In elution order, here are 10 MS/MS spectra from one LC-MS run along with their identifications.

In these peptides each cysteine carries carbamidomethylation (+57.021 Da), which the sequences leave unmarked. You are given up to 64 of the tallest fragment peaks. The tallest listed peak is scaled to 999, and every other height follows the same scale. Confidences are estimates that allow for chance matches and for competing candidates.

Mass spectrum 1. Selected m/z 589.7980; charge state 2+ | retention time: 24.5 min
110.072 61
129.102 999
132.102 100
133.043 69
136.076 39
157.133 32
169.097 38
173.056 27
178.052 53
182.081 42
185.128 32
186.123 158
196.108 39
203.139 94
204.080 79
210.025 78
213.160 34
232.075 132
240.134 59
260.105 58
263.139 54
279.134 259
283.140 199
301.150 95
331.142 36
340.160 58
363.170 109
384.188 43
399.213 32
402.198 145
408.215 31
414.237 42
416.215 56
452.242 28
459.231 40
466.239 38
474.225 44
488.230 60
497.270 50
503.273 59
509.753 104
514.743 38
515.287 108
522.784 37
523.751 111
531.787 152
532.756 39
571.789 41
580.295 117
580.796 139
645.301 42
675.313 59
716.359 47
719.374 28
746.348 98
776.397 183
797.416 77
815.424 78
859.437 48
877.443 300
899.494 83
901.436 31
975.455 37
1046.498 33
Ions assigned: y1 +L (132.102); y2 +A (203.139); y3 +C (363.170); y6 +EKV (719.374); y7 +G (776.397); y8 +T (877.443); y9++ +K (503.273); y10++ +G (531.787); b2 +DG (173.056); b3 +K (301.150); b4 +T (402.198); b7 +GEK (716.359); b8 +V (815.424); b8++ (408.215); b9 +C (975.455); b9++ (488.230); b10 +A (1046.498); b10++ (523.751); y2-H2O (185.128); y8-H2O (859.437); y10-H2O++ (522.784); b3-H2O (283.140); b4-H2O (384.188); b8-H2O (797.416); b8-H2O++ (399.213); b10-H2O++ (514.743); prec-H2O++ (580.295); internal GK (186.123); internal CA-CO (204.080); internal CA (232.075); internal VC (260.105); internal VCA (331.142); internal GEKV (414.237); internal KTGE (416.215); imm. C(cam) (133.043); prec-H2O++ isotope (580.796)
Peptide candidates: {"DGKTGEKVCAL isolated at M+1": "99%"}
Share of listed intensity explained: 54%
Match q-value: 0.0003
Species: Homo sapiens

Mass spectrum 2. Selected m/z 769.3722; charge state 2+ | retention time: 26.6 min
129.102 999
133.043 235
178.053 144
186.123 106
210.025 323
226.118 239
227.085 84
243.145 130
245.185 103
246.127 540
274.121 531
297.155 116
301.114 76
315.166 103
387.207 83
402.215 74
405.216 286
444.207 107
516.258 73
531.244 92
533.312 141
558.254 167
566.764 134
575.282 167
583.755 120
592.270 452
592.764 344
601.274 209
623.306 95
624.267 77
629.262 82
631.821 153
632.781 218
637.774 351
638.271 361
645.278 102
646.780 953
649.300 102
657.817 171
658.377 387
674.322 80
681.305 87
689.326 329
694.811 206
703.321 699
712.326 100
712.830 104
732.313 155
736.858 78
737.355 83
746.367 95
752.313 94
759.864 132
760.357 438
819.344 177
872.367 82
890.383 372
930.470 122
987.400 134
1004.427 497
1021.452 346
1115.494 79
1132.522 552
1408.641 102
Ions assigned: y2 +LL (245.185); y3 +C (405.216); y4 +K (533.312); y13 (1408.641); b2 +KG (186.123); b3 +E (315.166); b4 +E (444.207); b5 +S (531.244); b6 +N (645.278); b7 +S (732.313); b8 +S (819.344); b9 +A (890.383); b10 +N (1004.427); b11 +K (1132.522); b11++ (566.764); b12++ +C (646.780); b13++ +L (703.321); y3-H2O (387.207); b3-H2O (297.155); b9-H2O (872.367); b10-NH3 (987.400); b11-NH3 (1115.494); b11-NH3++ (558.254); b12-H2O++ (637.774); b12-NH3++ (638.271); b13-NH3++ (694.811); prec-H2O++ (759.864); prec-NH3++ (760.357); internal NK (243.145); internal CL-CO (246.127); internal CL (274.121); internal KCL (402.215); internal NKCL (516.258); imm. C(cam) (133.043)
Peptide candidates: {"KGEESNSSANKCLL isolated at M+1": "99%"}
Share of listed intensity explained: 59%
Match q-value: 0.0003

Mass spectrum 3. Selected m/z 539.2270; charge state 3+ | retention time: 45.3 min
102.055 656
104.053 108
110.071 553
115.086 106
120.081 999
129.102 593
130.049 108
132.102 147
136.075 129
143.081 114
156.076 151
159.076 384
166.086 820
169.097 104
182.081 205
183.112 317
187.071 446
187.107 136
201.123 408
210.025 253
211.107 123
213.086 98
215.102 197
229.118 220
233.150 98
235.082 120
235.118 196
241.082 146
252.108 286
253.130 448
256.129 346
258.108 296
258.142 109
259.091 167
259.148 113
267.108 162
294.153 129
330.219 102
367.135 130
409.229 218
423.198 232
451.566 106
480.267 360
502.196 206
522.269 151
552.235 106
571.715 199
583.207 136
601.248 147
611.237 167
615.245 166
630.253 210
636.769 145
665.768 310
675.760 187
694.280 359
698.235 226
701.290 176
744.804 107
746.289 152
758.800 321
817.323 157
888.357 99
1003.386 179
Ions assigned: y1 +F (166.086); b2 +NH (252.108); b3 +D (367.135); b5 +SE (583.207); b6 +D (698.235); b11++ (611.237); b12++ +E (675.760); b2-NH3 (235.082); internal GVH (294.153); internal EGVH (423.198); imm. E (102.055); imm. H (110.071); imm. F (120.081)
Peptide candidates: {"NHDSEDTEGVHEVF isolated at M+1": "99%"}
Share of listed intensity explained: 31%
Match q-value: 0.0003
Species: Homo sapiens

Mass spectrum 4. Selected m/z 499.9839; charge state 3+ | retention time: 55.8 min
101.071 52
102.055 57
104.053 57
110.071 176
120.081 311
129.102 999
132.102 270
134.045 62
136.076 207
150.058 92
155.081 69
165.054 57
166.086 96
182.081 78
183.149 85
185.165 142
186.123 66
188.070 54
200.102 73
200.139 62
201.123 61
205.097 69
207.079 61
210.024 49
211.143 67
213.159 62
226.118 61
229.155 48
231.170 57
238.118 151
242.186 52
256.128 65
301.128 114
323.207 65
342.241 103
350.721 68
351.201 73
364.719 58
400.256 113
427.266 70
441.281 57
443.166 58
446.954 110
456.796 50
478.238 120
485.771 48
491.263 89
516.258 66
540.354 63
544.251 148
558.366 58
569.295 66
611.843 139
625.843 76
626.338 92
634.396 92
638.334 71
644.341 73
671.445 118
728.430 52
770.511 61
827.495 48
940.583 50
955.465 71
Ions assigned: y1 +L (132.102); y2 +V (231.170); y5 +KAQ (558.366); y6 +I (671.445); y7 +V (770.511); b2 +KL (242.186); b7 (728.430); b7++ (364.719); b8 +V (827.495); b9 +I (940.583); b12++ +KAQ (634.396); y2-H2O (213.159); imm. Q (101.071)
Peptide candidates: {"KLGSKDVVIKAQVL": "90%"}
Share of listed intensity explained: 16%
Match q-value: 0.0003
Species: Homo sapiens
Peptide ends: one end was not made by the enzyme

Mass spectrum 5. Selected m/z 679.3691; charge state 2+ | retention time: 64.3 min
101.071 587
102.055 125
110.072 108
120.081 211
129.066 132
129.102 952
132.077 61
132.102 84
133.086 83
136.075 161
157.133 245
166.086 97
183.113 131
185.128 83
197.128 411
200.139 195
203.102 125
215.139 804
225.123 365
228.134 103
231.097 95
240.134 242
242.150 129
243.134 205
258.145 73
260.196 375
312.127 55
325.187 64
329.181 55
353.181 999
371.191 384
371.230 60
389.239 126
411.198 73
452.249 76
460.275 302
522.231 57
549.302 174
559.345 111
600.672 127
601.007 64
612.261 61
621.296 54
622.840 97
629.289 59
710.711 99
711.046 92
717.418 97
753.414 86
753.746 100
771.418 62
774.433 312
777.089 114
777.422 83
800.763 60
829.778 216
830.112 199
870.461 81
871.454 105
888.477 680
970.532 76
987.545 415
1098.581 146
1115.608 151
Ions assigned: y1 +L (132.102); y2 +K (260.196); y3 +E (389.239); y4 +A (460.275); y5 +V (559.345); y7 +GT (717.418); y8 +G (774.433); y9 +N (888.477); y10 +V (987.545); y11 +Q (1115.608); b2 +EI (243.134); b3 +Q (371.191); y3-H2O (371.230); y9-H2O (870.461); y9-NH3 (871.454); y11-NH3 (1098.581); y11-H2O++ (549.302); b2-H2O (225.123); b3-H2O (353.181); b4-H2O (452.249); a1 (102.055); a2 (215.139); internal QV-CO (200.139); internal QV (228.134); internal EK-H2O (240.134); internal IQ (242.150); internal EK (258.145); internal AEK (329.181); imm. Q (101.071)
Peptide candidates: {"EIQVNGGTVAEKL": "99%"}
Share of listed intensity explained: 61%
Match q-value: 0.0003
Species: Homo sapiens
Peptide ends: one end was not made by the enzyme

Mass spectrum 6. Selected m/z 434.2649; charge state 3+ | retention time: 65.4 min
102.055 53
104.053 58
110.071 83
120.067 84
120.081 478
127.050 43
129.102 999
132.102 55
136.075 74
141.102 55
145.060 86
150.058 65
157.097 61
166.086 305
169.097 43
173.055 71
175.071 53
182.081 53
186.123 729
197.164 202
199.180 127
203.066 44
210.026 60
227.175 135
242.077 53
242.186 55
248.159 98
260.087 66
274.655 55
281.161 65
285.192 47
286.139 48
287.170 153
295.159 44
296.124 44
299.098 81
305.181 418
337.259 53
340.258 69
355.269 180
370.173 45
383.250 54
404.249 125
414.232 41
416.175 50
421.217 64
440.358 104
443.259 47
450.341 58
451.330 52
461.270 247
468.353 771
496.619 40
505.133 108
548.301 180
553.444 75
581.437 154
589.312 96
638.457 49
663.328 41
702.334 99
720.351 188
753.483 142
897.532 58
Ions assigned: y1 +T (120.067); y2 +K (248.159); y3 +G (305.181); y4 +V (404.249); y5 +G (461.270); y6 +S (548.301); y6++ (274.655); y7 +D (663.328); y8 +G (720.351); b2 +KL (242.186); b3 +L (355.269); b4 +L (468.353); b5 +I (581.437); b6 +G (638.457); b7 +D (753.483); b9 +SG (897.532); y1-H2O (102.055); y3-H2O (287.170); y5-H2O (443.259); y8-H2O (702.334); b3-H2O (337.259); b4-H2O (450.341); b4-NH3 (451.330); a4 (440.358); a5 (553.444); internal GDS-H2O (242.077); internal GDS (260.087); internal VGK (285.192); internal IGD (286.139); internal LLL (340.258)
Peptide candidates: {"KLLLIGDSGVGKT": "90%"}
Share of listed intensity explained: 45%

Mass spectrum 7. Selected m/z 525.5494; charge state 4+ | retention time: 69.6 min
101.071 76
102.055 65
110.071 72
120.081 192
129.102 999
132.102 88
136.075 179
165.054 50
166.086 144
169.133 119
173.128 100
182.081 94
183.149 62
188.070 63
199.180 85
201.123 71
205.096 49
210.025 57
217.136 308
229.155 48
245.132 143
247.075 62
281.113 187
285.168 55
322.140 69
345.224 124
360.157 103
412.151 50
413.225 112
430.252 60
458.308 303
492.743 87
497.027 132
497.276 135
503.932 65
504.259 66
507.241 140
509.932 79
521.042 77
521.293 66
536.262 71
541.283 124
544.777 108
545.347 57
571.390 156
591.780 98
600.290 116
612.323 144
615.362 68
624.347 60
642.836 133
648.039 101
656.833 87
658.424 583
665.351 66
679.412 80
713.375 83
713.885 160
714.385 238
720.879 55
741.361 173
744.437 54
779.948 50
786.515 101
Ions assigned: y1 +L (132.102); y3 +GR (345.224); y4 +I (458.308); y5 +I (571.390); y6 +S (658.424); y7 +K (786.515); y11++ (615.362); y12++ +K (679.412); b2 +RQ (285.168); b3 +Q (413.225); b4 +Q (541.283); b5 +A (612.323); b6 +E (741.361); b8++ +KD (492.743); b9++ +S (536.262); b10++ +Q (600.290); b11++ +I (656.833); b12++ +K (720.879); b13+++ +S (509.932); b10-NH3++ (591.780); prec-NH3++++ (521.042); imm. Q (101.071); imm. E (102.055); prec-NH3++++ isotope (521.293)
Peptide candidates: {"RQQQAEKDSQIKSIIGRL isolated at M+1": "99%"}
Share of listed intensity explained: 37%
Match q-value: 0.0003
Species: Homo sapiens

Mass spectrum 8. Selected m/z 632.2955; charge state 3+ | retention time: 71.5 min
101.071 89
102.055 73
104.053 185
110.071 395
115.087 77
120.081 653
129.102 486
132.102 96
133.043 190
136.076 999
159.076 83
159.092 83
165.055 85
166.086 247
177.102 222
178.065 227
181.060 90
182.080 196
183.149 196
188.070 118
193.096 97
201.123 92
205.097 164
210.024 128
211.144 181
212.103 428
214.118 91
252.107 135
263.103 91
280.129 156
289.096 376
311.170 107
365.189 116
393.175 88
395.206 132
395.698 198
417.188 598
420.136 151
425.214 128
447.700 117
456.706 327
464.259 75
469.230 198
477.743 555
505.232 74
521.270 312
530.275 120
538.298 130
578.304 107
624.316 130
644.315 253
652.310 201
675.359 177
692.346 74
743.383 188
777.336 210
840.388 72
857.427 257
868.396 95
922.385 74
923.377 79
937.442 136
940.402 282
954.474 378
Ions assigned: y1 +F (166.086); y2 +N (280.129); y3 +H (417.188); y4 +I (530.275); y5 +N (644.315); y6 +V (743.383); y7 +N (857.427); y8 +P (954.474); y8++ (477.743); b2 +CQ (289.096); b3 +M (420.136); b7 (777.336); b8 +Y (940.402); y2-NH3 (263.103); y8-NH3++ (469.230); b8-H2O (922.385); b8-NH3 (923.377); a1 (133.043); internal PN (212.103); internal NV (214.118); internal HN (252.107); internal PNV (311.170); internal TAGY (393.175); internal PNVN (425.214); internal VNIH (464.259); internal PNVNI (538.298); internal PNVNIH (675.359); imm. Q (101.071); imm. M (104.053); imm. H (110.071); imm. F (120.081); imm. Y (136.076)
Peptide candidates: {"CQMKTAGYPNVNIHNF isolated at M+1": "99%"}
Share of listed intensity explained: 63%
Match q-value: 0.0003
Species: Homo sapiens

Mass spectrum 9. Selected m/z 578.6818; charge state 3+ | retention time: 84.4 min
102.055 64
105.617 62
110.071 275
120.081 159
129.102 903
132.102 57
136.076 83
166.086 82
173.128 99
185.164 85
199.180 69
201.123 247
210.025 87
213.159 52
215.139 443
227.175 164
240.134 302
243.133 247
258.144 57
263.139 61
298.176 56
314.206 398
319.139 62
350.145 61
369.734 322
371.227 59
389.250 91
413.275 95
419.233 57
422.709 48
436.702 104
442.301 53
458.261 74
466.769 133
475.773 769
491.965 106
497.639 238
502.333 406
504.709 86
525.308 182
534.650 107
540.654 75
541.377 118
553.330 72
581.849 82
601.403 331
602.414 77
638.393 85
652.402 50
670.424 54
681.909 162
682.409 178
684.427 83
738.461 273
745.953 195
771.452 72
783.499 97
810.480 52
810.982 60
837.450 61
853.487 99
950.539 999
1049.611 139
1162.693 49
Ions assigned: y1 +L (132.102); y3 +TR (389.250); y4 +I (502.333); y5 +V (601.403); y6 +H (738.461); y6++ (369.734); y7 +D (853.487); y8 +P (950.539); y8++ (475.773); y9 +V (1049.611); y9++ (525.308); y10 +L (1162.693); y10++ (581.849); y11++ +L (638.393); y12++ +S (681.909); y13++ +K (745.953); y13+++ (497.639); y14++ +E (810.480); y14+++ (540.654); b2 +IE (243.133); b3 +K (371.227); b4 +S (458.261); b6 +LL (684.427); b7 +V (783.499); y8-H2O++ (466.769); b5-H2O (553.330); a2 (215.139); internal SL-CO (173.128); internal LV-CO (185.164); internal LL-CO (199.180); internal SL (201.123); internal LV (213.159); internal LL (227.175); internal EK-H2O (240.134); internal EK (258.144); internal SLL (314.206); internal PDH (350.145); internal SLLV (413.275); internal KSLL (442.301); imm. E (102.055); imm. H (110.071); y12++ isotope (682.409); y14++ isotope (810.982)
Peptide candidates: {"IEKSLLVPDHVITRL isolated at M+1": "99%"}
Share of listed intensity explained: 76%
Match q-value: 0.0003
Species: Homo sapiens

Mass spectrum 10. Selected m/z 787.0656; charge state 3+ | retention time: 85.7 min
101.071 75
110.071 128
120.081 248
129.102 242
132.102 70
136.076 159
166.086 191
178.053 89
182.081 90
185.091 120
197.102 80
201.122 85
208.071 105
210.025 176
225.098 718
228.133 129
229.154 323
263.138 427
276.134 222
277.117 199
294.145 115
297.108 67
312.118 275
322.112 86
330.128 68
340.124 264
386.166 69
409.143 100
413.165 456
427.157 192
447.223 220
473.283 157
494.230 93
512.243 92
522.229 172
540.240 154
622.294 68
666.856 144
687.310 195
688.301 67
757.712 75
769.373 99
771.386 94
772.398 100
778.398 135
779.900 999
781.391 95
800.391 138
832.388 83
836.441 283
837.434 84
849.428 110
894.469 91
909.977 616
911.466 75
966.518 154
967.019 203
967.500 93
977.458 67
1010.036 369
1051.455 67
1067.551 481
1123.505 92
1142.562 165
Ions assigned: y1 +F (166.086); y8++ (473.283); y12++ (666.856); y14++ +PE (779.900); y15++ +I (836.441); y16++ +F (909.977); y17++ +I (966.518); y18++ +S (1010.036); y19++ +D (1067.551); b2 +SH (225.098); b3 +D (340.124); b4 +S (427.157); b5 +I (540.240); b6 +F (687.310); b7 +I (800.391); y14-NH3++ (771.386); b3-H2O (322.112); b4-H2O (409.143); b5-H2O (522.229); a2 (197.102); a5 (512.243); a7 (772.398); internal SI (201.122); imm. Q (101.071); imm. H (110.071); imm. F (120.081); y17++ isotope (967.019)
Peptide candidates: {"SHDSIFIPESGQDATRPVRVF isolated at M+1": "90%"}
Share of listed intensity explained: 56%
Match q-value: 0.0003
Species: Homo sapiens

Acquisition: Sample origin: Homo sapiens. Sample conditions: material: prefrontal cortex, sarkosyl-insoluble filament extract; clinical group: FTLD-TDP type C; extract: sarkosyl-insoluble, chymotrypsin digest; fraction: 1. Enzyme used for proteolysis: chymotrypsin. Fragmentation by HCD; spectra measured on Q Exactive Plus.